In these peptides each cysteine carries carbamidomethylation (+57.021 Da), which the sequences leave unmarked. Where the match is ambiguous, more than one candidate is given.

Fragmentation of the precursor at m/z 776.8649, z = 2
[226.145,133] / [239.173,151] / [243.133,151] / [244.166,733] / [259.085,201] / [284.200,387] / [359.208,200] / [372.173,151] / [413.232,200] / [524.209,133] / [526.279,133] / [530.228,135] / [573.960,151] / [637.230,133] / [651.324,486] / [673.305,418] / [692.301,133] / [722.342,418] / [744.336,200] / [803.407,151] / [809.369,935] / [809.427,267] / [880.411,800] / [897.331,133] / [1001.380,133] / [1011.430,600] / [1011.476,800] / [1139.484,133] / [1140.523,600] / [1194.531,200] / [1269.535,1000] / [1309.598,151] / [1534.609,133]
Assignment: GLIEEMASAYEDPK
Estimated confidence: 99%
Mods: none
Calculated monoisotopic mass: 1551.7127 Da
Mass error: +1.7 ppm
Intensity explained: 51%
Bonds covered: 8 of 13
Taxon: Escherichia coli
Observed mass: 1551.715 Da
Order not fixed by the main ion series: G1-I3, A9-E11, P13-K14
Explained peaks:
- internal-IE, 243.133
- y2+, 244.166
- b3+, 284.200
- b4+, 413.232
- y6+, 722.342
- y7+, 809.369
- y8+, 880.411
- y9+, 1011.430
- b11+, 1194.531
- y11+, 1269.535

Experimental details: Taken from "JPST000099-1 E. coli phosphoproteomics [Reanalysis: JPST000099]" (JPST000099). Sample species: Escherichia coli. Proteins were cut into peptides with trypsin. Instrument: TripleTOF 5600.